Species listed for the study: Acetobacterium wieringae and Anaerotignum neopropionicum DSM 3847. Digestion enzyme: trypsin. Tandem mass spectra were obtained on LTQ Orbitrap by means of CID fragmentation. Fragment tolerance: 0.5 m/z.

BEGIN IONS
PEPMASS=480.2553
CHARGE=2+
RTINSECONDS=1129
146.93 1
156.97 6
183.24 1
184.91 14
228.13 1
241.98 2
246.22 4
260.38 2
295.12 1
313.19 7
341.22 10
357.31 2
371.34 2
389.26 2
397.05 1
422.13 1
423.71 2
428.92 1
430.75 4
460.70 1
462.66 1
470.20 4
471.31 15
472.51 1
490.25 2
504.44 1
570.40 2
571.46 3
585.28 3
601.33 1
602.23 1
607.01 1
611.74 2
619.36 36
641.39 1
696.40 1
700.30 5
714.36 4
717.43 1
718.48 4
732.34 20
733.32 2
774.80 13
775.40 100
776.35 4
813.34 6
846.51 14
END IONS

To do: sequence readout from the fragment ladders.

Precursor m/z 480.2553 at 2+ works out to 958.496 Da neutral mass.

y series, read from the C-terminus, starting from water plus a proton (19.018):
y2 246.22: +227.20 = possibly A + R, or K/Q + V, or L/I + N (order not shown)
y 619.36: +373.14 = a gap that this step does not resolve
y 718.48: +99.12 = V
y 775.40: +56.92 = G
y 846.51: +71.11 = A
Beyond the last y ion, up to the whole peptide (MH+): 112.99 = L/I

b fragments, read from the N-terminus, starting with one proton (1.007):
b2 184.91: +183.90 = possibly A + L/I, or P + S (order not shown)
b3 241.98: +57.07 = G
b4 341.22: +99.24 = V
b5 470.20: +128.98 = E
b6 585.28: +115.08 = D
b7 714.36: +129.08 = E
b8 813.34: +98.98 = V
Remainder from the last b ion to MH+ minus water: 128.15 = K/Q

The spectrum matches LAGVEDEVK, whose calculated mass is 958.497 Da. These steps cannot tell L from I or K from Q.

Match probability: 99%
Peaks accounted for: 156.97 -> a2 | 184.91 -> b2 | 241.98 -> b3 | 246.22 -> y2 | 313.19 -> a4 | 341.22 -> b4 | 357.31 -> y3-H2O | 423.71 -> y8++ | 470.20 -> b5 | 471.31 -> precursor-H2O++ | 585.28 -> b6 | 619.36 -> y5 | 700.30 -> y6-H2O | 714.36 -> b7 | 718.48 -> y6 | 775.40 -> y7 | 776.35 -> y7 isotope | 813.34 -> b8 | 846.51 -> y8